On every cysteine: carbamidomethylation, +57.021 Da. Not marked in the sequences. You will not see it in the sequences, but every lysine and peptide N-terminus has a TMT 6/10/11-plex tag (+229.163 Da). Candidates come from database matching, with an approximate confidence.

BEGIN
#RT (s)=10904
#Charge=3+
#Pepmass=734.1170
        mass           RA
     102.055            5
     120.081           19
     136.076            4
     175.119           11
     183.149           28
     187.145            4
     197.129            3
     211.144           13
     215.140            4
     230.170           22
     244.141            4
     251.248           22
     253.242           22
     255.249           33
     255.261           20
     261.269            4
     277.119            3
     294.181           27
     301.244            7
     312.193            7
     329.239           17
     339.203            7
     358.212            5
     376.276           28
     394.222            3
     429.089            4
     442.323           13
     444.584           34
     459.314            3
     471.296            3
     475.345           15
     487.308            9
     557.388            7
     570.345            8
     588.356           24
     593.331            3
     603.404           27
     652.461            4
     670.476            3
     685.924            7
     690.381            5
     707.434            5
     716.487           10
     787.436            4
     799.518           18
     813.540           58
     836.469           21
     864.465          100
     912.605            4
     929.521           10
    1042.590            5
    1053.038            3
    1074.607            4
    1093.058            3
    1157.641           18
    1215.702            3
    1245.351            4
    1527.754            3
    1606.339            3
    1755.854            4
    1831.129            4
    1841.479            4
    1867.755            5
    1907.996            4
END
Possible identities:
1. GSLTFEPLTLVPIQVK - 99%
Monoisotopic mass: 2199.3284 Da
Error: +0.3 ppm
Matched intensity: 60%
Measured neutral mass: 2199.329 Da
Residues whose order the peaks leave open: G1-L3, F5-E6, P7-L8, T9-L10
Marked peaks: 102.055 Imm-E, 120.081 Imm-F, 183.149 int. PL-CO, 187.145 int. LT-CO, 197.129 int. VP, 211.144 int. PL, 215.140 int. LT, 230.170 tag ion, 277.119 int. FE, 294.181 int. PLT-H2O, 312.193 int. PLT, 339.203 int. PIQ, 376.276 y1, 459.314 a3, 475.345 y2, 487.308 b3, 570.345 b4-H2O, 588.356 b4, 603.404 y3, 716.487 y4, 813.540 y5, 836.469 a6, 864.465 b6, 912.605 y6, 1074.607 b8, 1157.641 b9-H2O
Apparently also in the isolation window: LTILEIGCGTGTNFEFYPPGCK/4 at m/z 733.88, with 557.388 b3, 593.331 y3, 690.381 y4, 787.436 y5, 799.518 b5

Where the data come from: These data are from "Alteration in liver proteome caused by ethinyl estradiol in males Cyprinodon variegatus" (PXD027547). Sampled organism(s): Cyprinodon variegatus. Proteins were digested with trypsin. Recorded on LTQ Orbitrap Elite.